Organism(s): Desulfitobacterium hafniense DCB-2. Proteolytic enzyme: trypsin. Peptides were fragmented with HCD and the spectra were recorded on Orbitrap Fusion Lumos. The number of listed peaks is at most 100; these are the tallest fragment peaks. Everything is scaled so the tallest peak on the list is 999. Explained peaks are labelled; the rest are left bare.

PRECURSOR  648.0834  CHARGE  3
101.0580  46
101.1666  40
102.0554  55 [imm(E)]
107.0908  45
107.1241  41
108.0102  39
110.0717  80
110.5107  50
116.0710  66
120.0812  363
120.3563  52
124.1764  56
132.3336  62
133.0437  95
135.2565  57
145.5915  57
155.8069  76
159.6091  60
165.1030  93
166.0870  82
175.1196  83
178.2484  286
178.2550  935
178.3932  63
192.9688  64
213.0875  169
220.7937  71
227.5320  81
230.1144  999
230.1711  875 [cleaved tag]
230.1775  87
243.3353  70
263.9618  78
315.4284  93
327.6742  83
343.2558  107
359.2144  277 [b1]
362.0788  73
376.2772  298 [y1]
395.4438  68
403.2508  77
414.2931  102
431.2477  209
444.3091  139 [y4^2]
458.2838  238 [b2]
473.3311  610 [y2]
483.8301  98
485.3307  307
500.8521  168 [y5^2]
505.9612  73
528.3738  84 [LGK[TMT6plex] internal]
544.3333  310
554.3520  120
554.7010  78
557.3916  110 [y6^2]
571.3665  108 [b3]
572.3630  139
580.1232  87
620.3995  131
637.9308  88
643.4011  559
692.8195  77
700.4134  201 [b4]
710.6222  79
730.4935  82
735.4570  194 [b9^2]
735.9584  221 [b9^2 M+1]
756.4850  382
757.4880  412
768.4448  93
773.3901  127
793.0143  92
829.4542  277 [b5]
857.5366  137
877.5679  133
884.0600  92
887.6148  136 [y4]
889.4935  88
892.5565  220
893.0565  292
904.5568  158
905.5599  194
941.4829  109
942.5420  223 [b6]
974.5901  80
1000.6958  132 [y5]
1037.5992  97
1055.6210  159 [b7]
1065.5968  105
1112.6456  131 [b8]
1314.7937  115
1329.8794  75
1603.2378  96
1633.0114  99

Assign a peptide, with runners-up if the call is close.
1. [TMT6plex]-EVLEELLGK[TMT6plex]PK[TMT6plex] (prob. 0.99)

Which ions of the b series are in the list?
b1, b2, b3, b4, b5, b6, b7, b8 and b9.

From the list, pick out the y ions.
y1, y2, y4, y5 and y6.

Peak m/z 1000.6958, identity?
Peak at m/z 1000.6958, assigned y5: the last 5 residues (LGKPK), charge 1+.